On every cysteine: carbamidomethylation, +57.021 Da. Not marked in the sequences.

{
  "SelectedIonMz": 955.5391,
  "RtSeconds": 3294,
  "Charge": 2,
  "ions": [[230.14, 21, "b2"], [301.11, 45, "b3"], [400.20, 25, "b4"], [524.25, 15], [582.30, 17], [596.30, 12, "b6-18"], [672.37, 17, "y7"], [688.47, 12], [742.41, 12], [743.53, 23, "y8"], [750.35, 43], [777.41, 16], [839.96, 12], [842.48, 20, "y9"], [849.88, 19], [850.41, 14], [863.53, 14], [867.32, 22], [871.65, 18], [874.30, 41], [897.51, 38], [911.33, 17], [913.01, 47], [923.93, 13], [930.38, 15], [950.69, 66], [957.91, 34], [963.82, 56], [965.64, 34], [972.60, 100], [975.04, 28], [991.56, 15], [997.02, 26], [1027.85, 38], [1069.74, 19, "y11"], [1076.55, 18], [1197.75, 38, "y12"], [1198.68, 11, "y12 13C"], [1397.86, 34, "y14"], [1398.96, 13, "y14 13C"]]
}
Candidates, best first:
#1 NDAVITVQNIVAAINLGGK - 99%
Mods: none; Elemental formula: C83H144N24O27; Calculated mass: 1909.0633 Da; Mass error: +0.2 ppm; Explained intensity: 26%; Bonds covered: 9 of 18; Precursor neutral mass: 1909.064 Da

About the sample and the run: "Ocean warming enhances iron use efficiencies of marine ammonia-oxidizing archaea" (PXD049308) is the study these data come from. The sample was taken from Nitrosopumilus maritimus SCM1. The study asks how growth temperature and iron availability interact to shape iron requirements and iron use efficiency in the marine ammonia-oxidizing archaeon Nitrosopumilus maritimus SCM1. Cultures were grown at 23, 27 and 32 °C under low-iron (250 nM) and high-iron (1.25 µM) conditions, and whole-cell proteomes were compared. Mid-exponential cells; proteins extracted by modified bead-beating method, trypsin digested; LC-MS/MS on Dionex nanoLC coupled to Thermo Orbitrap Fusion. Sample details: strain: SCM1; material: whole cells; medium: trace metal clean medium with 1 mM ammonia. The peptides result from digestion with trypsin. Tandem mass spectra were obtained on Orbitrap Fusion. Fragment m/z values are accurate only to about 0.5.